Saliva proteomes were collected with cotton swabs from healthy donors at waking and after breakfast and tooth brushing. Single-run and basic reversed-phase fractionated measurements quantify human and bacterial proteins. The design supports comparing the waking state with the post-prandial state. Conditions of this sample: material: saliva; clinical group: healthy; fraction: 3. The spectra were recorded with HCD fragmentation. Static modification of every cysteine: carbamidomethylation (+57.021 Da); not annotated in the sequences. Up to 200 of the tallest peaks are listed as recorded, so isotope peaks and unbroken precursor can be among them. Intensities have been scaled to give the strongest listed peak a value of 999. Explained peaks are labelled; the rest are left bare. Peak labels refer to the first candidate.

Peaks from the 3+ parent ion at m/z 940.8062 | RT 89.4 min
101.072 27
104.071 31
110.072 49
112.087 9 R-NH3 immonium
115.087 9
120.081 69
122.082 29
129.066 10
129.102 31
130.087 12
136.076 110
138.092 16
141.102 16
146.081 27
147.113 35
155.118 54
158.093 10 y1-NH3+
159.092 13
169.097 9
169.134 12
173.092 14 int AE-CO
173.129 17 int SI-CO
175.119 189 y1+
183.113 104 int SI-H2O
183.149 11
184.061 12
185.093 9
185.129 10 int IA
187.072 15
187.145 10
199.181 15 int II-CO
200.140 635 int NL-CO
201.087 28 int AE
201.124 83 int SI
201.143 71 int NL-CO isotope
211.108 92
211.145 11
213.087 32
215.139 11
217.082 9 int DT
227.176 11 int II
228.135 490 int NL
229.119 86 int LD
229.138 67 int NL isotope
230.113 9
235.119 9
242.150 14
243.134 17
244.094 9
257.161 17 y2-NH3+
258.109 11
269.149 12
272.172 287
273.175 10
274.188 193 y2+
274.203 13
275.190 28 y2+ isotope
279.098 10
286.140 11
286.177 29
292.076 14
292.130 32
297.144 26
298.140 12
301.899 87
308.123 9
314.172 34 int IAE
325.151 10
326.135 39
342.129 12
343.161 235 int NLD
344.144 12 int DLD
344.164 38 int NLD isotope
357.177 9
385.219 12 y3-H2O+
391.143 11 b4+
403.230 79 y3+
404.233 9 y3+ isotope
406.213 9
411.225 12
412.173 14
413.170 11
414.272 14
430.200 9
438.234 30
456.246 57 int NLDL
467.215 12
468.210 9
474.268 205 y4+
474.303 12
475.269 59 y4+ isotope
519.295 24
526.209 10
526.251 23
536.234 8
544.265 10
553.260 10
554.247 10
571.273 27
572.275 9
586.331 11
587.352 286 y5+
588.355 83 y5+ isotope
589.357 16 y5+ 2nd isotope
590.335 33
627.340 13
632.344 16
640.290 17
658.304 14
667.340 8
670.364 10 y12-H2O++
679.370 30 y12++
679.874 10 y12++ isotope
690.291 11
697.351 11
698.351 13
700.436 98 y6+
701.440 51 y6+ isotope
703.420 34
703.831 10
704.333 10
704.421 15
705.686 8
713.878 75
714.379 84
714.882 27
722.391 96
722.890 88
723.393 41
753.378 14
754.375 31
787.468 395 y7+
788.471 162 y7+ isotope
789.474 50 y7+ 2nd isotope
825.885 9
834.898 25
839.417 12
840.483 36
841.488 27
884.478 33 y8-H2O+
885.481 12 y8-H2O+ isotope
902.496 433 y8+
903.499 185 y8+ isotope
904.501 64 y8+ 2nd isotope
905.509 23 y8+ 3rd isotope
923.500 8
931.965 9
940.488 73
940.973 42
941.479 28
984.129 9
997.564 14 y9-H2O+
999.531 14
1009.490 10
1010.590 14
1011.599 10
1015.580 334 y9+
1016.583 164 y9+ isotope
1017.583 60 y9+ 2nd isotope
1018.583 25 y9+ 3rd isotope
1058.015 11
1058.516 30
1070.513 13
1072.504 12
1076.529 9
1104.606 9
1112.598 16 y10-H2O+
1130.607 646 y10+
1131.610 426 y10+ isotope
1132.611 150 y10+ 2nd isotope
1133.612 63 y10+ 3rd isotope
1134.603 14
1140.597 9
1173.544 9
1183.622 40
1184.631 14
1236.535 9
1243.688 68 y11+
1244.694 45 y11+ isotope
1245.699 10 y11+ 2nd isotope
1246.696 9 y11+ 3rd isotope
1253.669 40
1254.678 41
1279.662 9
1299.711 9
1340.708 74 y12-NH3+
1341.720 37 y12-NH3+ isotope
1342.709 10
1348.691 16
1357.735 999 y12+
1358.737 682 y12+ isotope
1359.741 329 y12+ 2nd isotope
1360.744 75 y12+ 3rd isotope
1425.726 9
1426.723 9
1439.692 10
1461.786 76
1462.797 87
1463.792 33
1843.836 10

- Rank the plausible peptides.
  SDTSIILSM[+15.9949]DNNRNLDLDSIIAEVR
Assignment confidence: 99%
Next best: none found

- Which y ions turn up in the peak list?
  y1, y2, y3, y4, y5, y6, y7, y8, y9, y10, y11 and y12.